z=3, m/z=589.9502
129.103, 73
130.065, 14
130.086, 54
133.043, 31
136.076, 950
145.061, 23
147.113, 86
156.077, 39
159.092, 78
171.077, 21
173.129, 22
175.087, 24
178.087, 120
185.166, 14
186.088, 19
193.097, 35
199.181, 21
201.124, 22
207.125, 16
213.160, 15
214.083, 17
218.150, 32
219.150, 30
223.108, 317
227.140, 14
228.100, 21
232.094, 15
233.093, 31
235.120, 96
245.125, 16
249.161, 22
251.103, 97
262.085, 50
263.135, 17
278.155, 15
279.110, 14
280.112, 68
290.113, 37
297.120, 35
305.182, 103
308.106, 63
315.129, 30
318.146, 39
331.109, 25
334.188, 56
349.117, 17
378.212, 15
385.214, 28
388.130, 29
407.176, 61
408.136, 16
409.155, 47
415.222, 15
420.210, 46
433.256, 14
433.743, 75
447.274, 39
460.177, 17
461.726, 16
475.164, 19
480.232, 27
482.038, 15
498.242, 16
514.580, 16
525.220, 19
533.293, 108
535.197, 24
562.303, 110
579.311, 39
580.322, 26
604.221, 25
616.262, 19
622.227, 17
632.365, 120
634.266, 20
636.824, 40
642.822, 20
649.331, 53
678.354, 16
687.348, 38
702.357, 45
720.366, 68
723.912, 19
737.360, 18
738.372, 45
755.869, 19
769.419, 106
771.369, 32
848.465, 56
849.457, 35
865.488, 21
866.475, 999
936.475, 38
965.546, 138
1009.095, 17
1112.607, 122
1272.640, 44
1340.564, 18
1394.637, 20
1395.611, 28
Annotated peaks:
y1 +K	147.113
y2 +A	218.150
y3 +S	305.182
y4 +D	420.210
y5 +L	533.293
y6 +V	632.365
y7 +H	769.419
y7(2+)	385.214
y8 +P	866.475
y8(2+)	433.743
y9 +V	965.546
y10 +F	1112.607
y11 +C(cam)	1272.640
y11(2+)	636.824
y12(2+) +T	687.348
b2 +YS	251.103
y1-18	129.103
y1-17	130.086
y2-17	201.124
y8-18	848.465
b2-18	233.093
b3-18	290.113
a2	223.108
int(SG)	145.061
int(VL-28)	185.166
int(PH-28)	207.125
int(VL)	213.160
int(SGS-18)	214.083
int(SGS)	232.094
int(PH)	235.120
int(TC(cam))	262.085
int(C(cam)F-28)	280.112
int(C(cam)F)	308.106
int(STC(cam)-18)	331.109
int(VPH)	334.188
int(STC(cam))	349.117
int(C(cam)FV)	407.176
int(TC(cam)F)	409.155
int(VLDS)	415.222
int(VPHV)	433.256
int(PHVL)	447.274
int(PHVLD)	562.303
int(PHVLDS)	649.331
C(cam) immonium	133.043
Y immonium	136.076
Call: YSGSTC(cam)FVPHVLDSAK
Confidence: secure, 99%
Also possible: -
Modifications: carbamidomethylation on C6
Chemical formula: C78H118N20O25S
Monoisotopic mass: 1766.8298 Da
Precursor error: -0.6 ppm
Intensity explained: 75%
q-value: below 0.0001
From protein: nitric oxide dioxygenase (FUG_LOCUS72955, A0A2H3GE14)
Residues: 318-333
Species: Gibberella zeae
Measured neutral mass: 1766.829 Da
Residues whose order the peaks leave open: Y1-S2, G3-S4

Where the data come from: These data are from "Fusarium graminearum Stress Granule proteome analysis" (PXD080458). The sample comes from Fusarium graminearum. Sample details: extract: stress granule-enriched fraction. The proteins had been digested by trypsin. Spectrometer: Q Exactive.